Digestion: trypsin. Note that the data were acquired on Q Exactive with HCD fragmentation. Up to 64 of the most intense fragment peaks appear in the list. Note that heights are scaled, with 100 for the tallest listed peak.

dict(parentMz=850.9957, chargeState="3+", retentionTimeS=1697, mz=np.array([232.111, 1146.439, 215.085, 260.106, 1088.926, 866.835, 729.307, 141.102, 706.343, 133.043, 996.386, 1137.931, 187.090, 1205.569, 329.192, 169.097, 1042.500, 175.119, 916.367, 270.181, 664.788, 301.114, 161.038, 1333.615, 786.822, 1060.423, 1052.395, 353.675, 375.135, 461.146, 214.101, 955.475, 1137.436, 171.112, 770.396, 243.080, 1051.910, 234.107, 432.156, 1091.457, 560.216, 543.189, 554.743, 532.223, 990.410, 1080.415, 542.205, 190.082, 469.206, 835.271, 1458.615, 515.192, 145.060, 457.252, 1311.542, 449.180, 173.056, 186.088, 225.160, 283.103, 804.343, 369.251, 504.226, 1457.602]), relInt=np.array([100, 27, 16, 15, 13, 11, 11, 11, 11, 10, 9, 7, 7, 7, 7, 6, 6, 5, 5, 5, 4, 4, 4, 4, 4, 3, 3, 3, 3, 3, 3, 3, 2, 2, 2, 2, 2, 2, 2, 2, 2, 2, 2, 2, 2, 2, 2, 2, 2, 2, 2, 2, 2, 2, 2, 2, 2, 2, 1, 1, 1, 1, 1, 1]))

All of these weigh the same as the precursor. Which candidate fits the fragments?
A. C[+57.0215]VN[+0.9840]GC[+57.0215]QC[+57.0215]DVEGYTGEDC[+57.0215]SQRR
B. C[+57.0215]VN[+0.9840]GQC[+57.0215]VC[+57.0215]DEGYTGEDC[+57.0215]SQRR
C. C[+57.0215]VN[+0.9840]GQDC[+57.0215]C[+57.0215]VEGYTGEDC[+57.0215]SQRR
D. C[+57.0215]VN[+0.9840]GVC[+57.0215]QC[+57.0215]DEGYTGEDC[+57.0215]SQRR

B
The number of matched b and y ions is 15 for A, 19 for B, 17 for C and 16 for D.

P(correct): 0.99
Peak annotations:
m/z 232.111: a2
m/z 1146.439: y19^2+
m/z 260.106: b2
m/z 1088.926: y18^2+
m/z 866.835: y14^2+
m/z 729.307: y12^2+
m/z 706.343: y5
m/z 133.043: a1
m/z 996.386: y16^2+
m/z 1137.931: y19-NH3^2+
m/z 175.119: y1
m/z 916.367: y15^2+
m/z 664.788: y11^2+
m/z 301.114: N[+0.9840]GQ internal
m/z 786.822: y13^2+
m/z 1060.423: y17^2+
m/z 353.675: y5^2+
m/z 375.135: b3
m/z 461.146: N[+0.9840]GQC[+57.0215] internal
m/z 1137.436: y19-H2O^2+
m/z 1051.910: y17-NH3^2+
m/z 432.156: b4
m/z 1091.457: y9-NH3
m/z 560.216: b5
m/z 543.189: b5-NH3
m/z 554.743: y9^2+
m/z 990.410: y8-NH3
m/z 1080.415: y18-NH3^2+
m/z 542.205: b5-H2O
m/z 1458.615: y12 iso1
m/z 145.060: N[+0.9840]G-CO internal
m/z 1311.542: y11-NH3
m/z 173.056: N[+0.9840]G internal
m/z 186.088: GQ internal
m/z 804.343: y6-NH3
m/z 504.226: y8^2+
m/z 1457.602: y12